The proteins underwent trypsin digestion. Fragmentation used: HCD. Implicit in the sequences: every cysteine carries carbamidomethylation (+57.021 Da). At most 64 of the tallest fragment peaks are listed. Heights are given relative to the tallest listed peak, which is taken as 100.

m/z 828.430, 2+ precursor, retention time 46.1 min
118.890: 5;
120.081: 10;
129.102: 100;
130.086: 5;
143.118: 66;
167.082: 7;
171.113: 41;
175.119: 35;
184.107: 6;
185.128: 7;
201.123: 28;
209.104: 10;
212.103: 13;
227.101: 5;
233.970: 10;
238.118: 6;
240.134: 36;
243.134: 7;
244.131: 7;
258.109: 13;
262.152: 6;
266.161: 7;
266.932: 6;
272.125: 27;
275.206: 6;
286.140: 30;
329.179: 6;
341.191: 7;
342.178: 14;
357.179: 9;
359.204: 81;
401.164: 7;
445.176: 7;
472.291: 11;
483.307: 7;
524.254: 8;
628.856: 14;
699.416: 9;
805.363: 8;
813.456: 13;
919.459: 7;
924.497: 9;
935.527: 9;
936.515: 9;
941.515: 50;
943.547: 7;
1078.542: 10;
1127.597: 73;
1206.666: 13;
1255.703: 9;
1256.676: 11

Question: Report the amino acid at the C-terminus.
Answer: R (arginine).

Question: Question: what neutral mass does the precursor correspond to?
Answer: The neutral mass is 1654.845 Da, from (m/z − 1.00728) × 2.

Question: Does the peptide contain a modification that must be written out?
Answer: Yes. Present: carbamylation on the N-terminus.

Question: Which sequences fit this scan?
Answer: [Carbamyl]-DLEKWQNNLLPSR [secure]

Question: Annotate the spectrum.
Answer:
y3	359.204
y9	1127.597
y8	941.515
y1	175.119
b2	272.125
y3-NH3	342.178
y7	813.456
y4	472.291
y8-NH3	924.497
y6	699.416
y10	1255.703
y3-H2O	341.191
b3	401.164
a2	244.131
y2	262.152